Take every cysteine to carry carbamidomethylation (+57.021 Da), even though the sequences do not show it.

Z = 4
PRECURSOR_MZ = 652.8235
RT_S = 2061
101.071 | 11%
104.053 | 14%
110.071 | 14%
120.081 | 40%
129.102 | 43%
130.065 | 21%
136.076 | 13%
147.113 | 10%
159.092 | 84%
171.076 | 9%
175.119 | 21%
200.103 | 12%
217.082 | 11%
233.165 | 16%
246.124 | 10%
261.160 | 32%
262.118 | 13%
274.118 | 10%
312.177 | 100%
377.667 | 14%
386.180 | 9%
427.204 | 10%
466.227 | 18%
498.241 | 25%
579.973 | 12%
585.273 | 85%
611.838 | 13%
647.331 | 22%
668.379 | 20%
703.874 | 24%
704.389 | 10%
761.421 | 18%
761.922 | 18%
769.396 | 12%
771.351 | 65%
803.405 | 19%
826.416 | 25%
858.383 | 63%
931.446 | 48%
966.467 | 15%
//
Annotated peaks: 175.12 is y1 +R; 312.18 is y2 +H; 427.20 is y3 +D; 498.24 is y4 +A; 585.27 is y5 +S; 771.35 is y6 +W; 386.18 is y6^2; 858.38 is y7 +S; 262.12 is b2 +FN; 803.41 is b7; 966.47 is b8 +Y; 647.33 is b11^2 +KAQ; 703.87 is b12^2 +I; 769.40 is b13^2 +M; 826.42 is b14^2 +N; 377.67 is y6-17^2; 200.10 is int AQ; 246.12 is int SW-28; 274.12 is int SW; 101.07 is imm Q; 104.05 is imm M; 110.07 is imm H; 120.08 is imm F; 136.08 is imm Y; 159.09 is imm W
Peptide call: FNQKGEVYKAQIMNVSWSADHR (99%)
Mods: none | Elemental formula: C115H174N34O34S | Precursor error: -0.1 ppm | Intensity explained: 71% | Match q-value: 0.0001 | Source protein: Lipoamide acyltransferase component of branched-chain alpha-keto acid dehydrogenase complex, mitochondrial (DBT, P11182) | Observed mass: 2607.265 Da

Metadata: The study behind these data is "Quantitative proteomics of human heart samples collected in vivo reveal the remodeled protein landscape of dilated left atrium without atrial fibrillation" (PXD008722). The analysed material came from Homo sapiens. Recorded for this sample: material: right atrium biopsy; clinical group: mitral valve regurgitation; fraction: 5. Digestion: trypsin. Fragmentation was carried out by HCD, with Q Exactive as the instrument.